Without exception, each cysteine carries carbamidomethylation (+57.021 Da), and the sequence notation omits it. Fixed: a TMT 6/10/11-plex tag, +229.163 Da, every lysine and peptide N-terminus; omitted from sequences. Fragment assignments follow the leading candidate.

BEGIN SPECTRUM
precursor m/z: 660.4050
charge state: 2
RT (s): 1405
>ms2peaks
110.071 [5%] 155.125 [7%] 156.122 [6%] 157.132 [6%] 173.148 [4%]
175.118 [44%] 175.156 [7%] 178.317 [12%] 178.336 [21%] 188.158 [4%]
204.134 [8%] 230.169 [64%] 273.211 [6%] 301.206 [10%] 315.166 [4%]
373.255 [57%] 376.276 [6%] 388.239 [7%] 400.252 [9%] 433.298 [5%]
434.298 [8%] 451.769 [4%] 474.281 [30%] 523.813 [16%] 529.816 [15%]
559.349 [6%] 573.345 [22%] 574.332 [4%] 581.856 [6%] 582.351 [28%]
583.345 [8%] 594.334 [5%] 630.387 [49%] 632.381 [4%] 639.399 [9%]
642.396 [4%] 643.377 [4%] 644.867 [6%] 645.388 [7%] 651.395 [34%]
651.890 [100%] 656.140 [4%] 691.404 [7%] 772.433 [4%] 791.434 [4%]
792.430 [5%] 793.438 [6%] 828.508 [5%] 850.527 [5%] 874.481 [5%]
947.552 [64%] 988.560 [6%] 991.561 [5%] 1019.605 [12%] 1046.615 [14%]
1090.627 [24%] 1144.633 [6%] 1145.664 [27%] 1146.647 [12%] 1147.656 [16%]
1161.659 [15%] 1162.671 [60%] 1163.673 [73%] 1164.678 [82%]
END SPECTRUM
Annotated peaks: {"175.118": "y1", "373.255": "y3", "1019.605": "y7", "301.206": "b1", "388.239": "b2", "947.552": "b5", "474.281": "b5²⁺", "1046.615": "b6", "523.813": "b6²⁺", "573.345": "b7²⁺", "828.508": "y5-NH3", "273.211": "a1", "651.395": "precursor-H2O²⁺", "651.890": "precursor-NH3²⁺", "230.169": "tag ion"}
Peptide matches: {"ASSKDVVR": "85%", "another sequence or form": "15%"}
PTMs: only the fixed ones | Molecular formula: C51[13C]8H104N14[15N]2O17 | Theoretical neutral mass: 1318.7974 Da | Precursor mass error: -1.5 ppm | Cleavages seen: 5 of 7 | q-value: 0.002 | Species: Homo sapiens | Order not shown by the fragments: S3-D5

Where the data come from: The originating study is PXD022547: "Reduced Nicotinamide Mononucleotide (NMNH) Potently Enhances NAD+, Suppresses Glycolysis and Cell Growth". Sample: Homo sapiens. Experimental condition: material: cultured cells. The protein sample was treated with trypsin for digestion. Mass spectrometer Orbitrap Fusion Lumos, fragmentation HCD.